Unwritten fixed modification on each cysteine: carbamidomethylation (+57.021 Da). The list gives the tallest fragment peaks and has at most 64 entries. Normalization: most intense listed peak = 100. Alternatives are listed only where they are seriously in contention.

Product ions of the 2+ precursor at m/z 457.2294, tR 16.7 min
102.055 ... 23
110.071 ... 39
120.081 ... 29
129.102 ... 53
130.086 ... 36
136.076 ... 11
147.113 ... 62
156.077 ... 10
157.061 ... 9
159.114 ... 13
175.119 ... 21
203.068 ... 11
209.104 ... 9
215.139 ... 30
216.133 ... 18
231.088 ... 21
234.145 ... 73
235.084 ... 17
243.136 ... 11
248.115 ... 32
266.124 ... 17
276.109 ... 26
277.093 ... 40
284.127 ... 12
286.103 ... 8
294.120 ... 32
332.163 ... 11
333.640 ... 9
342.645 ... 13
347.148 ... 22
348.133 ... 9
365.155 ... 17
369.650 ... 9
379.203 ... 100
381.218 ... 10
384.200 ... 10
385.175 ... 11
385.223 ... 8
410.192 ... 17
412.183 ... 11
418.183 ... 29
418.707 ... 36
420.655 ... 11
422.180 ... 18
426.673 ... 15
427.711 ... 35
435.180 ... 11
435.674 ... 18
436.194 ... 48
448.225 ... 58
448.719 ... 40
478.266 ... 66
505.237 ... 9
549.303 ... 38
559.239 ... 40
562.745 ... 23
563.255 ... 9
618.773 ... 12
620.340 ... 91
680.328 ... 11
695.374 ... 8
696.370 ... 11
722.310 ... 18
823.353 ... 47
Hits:
* (ac)-NHAAPFSK: high
Modifications: acetylation on the N-terminus
Formula: C41H60N12O12
Precursor mass error: -1.2 ppm
Matched intensity: 60%
Backbone bonds with an ion: 7 of 7
Neutral mass: 912.444 Da
Residues whose order the peaks leave open: none
Peak annotations:
immonium H: 110.071
immonium F: 120.081
y1-H2O: 129.102
y1-NH3: 130.086
y1: 147.113
b1: 157.061
int HA: 209.104
y2-H2O: 216.133
y2: 234.145
a2: 266.124
b2-H2O: 276.109
b2-NH3: 277.093
b2: 294.120
int PFS: 332.163
b3-H2O: 347.148
b3-NH3: 348.133
b3: 365.155
y7++: 379.203
y3: 381.218
b4-H2O: 418.183
b4: 436.194
precursor-H2O++: 448.225
precursor-NH3++: 448.719
y4: 478.266
y5: 549.303
y6: 620.340

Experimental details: The sample was taken from Homo sapiens. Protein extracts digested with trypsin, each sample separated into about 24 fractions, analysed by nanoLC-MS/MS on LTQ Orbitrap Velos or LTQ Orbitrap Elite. The peptides result from digestion with trypsin. Fragmentation: HCD.